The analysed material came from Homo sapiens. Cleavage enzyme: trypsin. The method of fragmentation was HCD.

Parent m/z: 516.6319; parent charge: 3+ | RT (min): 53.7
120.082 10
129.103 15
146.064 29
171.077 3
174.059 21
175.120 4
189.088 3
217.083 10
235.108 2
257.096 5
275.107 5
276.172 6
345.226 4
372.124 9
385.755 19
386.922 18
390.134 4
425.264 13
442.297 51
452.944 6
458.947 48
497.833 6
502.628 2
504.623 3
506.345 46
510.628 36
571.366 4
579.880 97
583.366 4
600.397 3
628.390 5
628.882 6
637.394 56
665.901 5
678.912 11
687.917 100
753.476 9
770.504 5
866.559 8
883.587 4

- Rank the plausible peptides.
  [Acetyl]-MTDFKLGIVRLGR
Estimated confidence: confident

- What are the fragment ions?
  m/z 687.917: y12^2
m/z 579.880: y10^2
m/z 637.394: y11^2
m/z 442.297: y8^2
m/z 458.947: y12^3
m/z 506.345: y9^2
m/z 510.628: precursor-H2O^3
m/z 146.064: a1
m/z 174.059: b1
m/z 385.755: y7^2
m/z 386.922: y10^3
m/z 425.264: y11^3
m/z 678.912: y12-H2O^2
m/z 120.082: immonium F
m/z 217.083: int(TD)
m/z 753.476: y7-NH3
m/z 372.124: b3-H2O
m/z 866.559: y8-NH3
m/z 276.172: int(FK)
m/z 497.833: y9-NH3^2
m/z 628.882: y11-NH3^2
m/z 275.107: b2
m/z 770.504: y7
m/z 628.390: y11-H2O^2
m/z 257.096: b2-H2O
m/z 583.366: y5-NH3
m/z 175.120: y1
m/z 571.366: y10-NH3^2
m/z 345.226: y3
m/z 390.134: b3
m/z 883.587: y8
m/z 189.088: int(TD-CO)
m/z 600.397: y5